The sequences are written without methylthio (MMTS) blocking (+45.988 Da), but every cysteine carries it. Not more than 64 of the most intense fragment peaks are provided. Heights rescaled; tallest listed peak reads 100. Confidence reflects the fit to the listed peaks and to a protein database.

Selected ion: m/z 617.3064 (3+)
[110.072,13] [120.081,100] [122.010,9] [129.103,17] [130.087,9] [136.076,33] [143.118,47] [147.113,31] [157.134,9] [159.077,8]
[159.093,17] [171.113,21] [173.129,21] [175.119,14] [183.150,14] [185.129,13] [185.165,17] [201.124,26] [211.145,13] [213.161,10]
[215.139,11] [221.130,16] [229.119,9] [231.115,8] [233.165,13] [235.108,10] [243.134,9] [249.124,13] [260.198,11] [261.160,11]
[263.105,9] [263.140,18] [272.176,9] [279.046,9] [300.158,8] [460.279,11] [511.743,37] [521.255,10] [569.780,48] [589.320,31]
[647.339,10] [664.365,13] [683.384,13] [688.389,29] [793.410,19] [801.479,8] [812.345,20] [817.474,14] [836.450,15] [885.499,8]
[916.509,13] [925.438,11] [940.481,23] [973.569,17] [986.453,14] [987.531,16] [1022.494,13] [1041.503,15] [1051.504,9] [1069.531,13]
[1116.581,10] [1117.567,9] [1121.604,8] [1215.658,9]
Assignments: 147.113 (y1), 460.279 (y4), 589.320 (y5), 688.389 (y6), 801.479 (y7), 916.509 (y8), 987.531 (y9), 1116.581 (y10), 1215.658 (y11), 171.113 (b2), 129.103 (y1-H2O), 130.087 (y1-NH3), 143.118 (a2), 300.158 (internal VEA)
Best hit: GLCESVVEADLVEALEK
Estimated confidence: 0.98
Mods: only the fixed ones | Chemical formula: C78H132N18O29S2 | Monoisotopic mass: 1848.8849 Da | Precursor error: +6.7 ppm | Bond coverage: 10 of 16 | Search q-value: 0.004 | Residues whose order the peaks leave open: G1-L2, C3-V6, A14-E16

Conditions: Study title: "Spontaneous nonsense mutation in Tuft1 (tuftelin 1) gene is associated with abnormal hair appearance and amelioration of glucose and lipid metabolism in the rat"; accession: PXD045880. This sample is of Rattus norvegicus origin. Recorded for this sample: strain: BXH6 recombinant inbred; material: liver; genotype: wild type. Peptides were produced with trypsin as the protease. The mass spectrometer used was Orbitrap Exploris 480, with HCD as the fragmentation method.